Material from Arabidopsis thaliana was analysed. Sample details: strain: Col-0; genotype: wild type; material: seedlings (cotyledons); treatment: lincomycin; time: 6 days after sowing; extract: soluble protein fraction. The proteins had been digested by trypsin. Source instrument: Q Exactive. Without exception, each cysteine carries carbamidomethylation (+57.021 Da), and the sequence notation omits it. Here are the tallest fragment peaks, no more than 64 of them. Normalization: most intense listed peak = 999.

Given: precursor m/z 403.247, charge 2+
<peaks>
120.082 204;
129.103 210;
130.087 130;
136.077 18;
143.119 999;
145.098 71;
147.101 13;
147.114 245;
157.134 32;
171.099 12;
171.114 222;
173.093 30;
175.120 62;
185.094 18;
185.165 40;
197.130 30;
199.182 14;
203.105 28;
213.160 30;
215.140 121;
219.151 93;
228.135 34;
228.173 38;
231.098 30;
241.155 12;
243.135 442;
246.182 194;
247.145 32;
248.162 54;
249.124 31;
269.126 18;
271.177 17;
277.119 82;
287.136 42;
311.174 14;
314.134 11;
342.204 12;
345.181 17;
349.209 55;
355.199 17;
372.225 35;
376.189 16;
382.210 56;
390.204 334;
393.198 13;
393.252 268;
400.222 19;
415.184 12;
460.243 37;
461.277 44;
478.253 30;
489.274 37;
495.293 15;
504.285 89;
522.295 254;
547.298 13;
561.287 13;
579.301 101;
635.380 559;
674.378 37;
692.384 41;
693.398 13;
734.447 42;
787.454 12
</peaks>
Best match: AVIEFVK (confidence 99%)
Formula: C39H64N8O10
Calculated monoisotopic mass: 804.4745 Da
Matched intensity: 81%
Cleavages seen: 6 of 6
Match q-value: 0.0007
Precursor neutral mass: 804.479 Da
Fragment ions:
- 147.114: y1
- 246.182: y2
- 393.252: y3
- 522.295: y4
- 635.380: y5
- 734.447: y6
- 171.114: b2
- 129.103: y1-H2O
- 130.087: y1-NH3
- 228.173: y2-H2O
- 504.285: y4-H2O
- 143.119: a2
- 185.165: int VI-CO
- 213.160: int VI
- 215.140: int IE-CO
- 219.151: int FV-CO
- 243.135: int IE
- 247.145: int FV
- 249.124: int EF-CO
- 277.119: int EF
- 342.204: int VIE
- 376.189: int EFV
- 390.204: int IEF
- 489.274: int VIEF
- 120.082: immonium F